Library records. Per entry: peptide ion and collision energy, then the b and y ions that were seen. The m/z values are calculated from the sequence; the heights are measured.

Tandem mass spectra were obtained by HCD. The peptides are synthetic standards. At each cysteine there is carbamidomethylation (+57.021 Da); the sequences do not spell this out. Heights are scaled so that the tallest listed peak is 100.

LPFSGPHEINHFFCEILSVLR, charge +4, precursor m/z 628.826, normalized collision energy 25
175.119 3 y1
211.144 10 b2
288.203 6 y2
294.197 3 y5++
387.271 7 y3
459.563 2 b12+++
474.303 44 y4
508.586 2 b13+++
587.388 52 y5
604.944 38 b15+++
615.307 7 b11++
642.638 10 b16+++
688.841 2 b12++
700.472 12 y6
719.030 11 y18+++
762.375 9 b13++
768.053 47 y19+++
800.404 100 y20+++
824.437 6 y13++
829.514 7 y7
842.390 2 b14++
888.959 3 y14++
906.912 64 b15++
963.454 24 b16++
989.545 8 y8
1019.996 2 b17++
1078.041 2 y18++
1136.613 5 y9

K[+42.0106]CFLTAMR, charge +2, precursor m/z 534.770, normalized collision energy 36
175.119 24 y1
306.159 3 y2
331.143 24 b2
377.197 10 y3
478.244 31 y4
591.328 41 y5
738.397 100 y6
898.427 65 y7

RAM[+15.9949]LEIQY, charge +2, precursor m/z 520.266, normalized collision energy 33
182.081 39 y1
309.157 10 b5++
310.140 5 y2
375.181 11 b3
488.265 21 b4
617.308 100 b5
730.392 45 b6
858.450 23 b7

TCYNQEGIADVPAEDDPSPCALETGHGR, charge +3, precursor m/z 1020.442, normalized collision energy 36
175.119 3 y1
232.140 11 y2
262.086 37 b2
425.149 4 b3
426.221 14 y4
500.735 4 y9++
527.268 31 y5
539.192 3 b4
549.261 27 y10++
641.304 7 y12++
656.311 22 y6
667.250 3 b5
769.395 21 y7
840.432 19 y8
904.897 4 y17++
966.399 3 b8
1000.463 15 y9
1097.516 58 y10
1184.548 11 y11
1281.600 100 y12
1396.627 11 y13
1511.654 4 y14
1808.787 10 y17

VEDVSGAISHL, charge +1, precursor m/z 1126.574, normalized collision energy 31
269.161 61 y2
344.145 16 b3
356.193 100 y3
469.277 28 y4
597.336 29 y6
658.304 43 b7
684.367 33 y7
783.436 21 y8
995.479 25 b10

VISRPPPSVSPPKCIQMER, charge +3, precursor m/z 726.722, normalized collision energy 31
175.119 14 y1
213.160 6 b2
277.176 2 b5++
374.229 2 b7++
417.745 4 b8++
435.202 2 y3
456.293 12 b4
467.279 2 b9++
482.739 4 y7++
510.795 6 b10++
531.265 16 y8++
563.261 4 y4
579.792 100 y9++
623.308 14 y10++
676.345 6 y5
751.911 2 b14++
813.411 4 y14++
834.483 18 b8
836.375 16 y6
861.937 10 y15++
933.552 14 b9
964.470 10 y7
983.503 8 y17++
1020.584 45 b10
1061.523 41 y8
1158.576 24 y9
1245.608 8 y10

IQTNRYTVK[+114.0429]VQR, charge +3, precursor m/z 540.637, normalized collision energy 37
175.119 16 y1
242.150 7 b2
303.178 8 y2
402.246 12 y3
639.357 9 y9++
644.384 15 y4
689.881 100 y10++
743.452 9 y5
753.910 79 y11++
844.500 8 y6
877.453 2 b7
1007.563 11 y7

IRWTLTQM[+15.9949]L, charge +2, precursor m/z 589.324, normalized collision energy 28
132.102 5 y1
270.192 10 b2
279.137 59 y2
386.229 4 b6++
407.196 9 y3
450.259 16 b7++
456.272 3 b3
508.244 12 y4
523.776 41 b8++
557.319 100 b4
621.328 4 y5
670.404 46 b5
771.451 39 b6
899.510 95 b7
908.455 3 y7
1046.545 15 b8
1064.556 3 y8

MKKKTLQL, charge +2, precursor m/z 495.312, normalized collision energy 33
132.102 17 y1
260.143 14 b2
260.160 6 y2
365.736 10 b6++
373.245 3 y3
388.238 5 b3
429.765 28 b7++
516.333 6 b4
602.387 22 y5
617.380 6 b5
730.482 100 y6
858.577 30 y7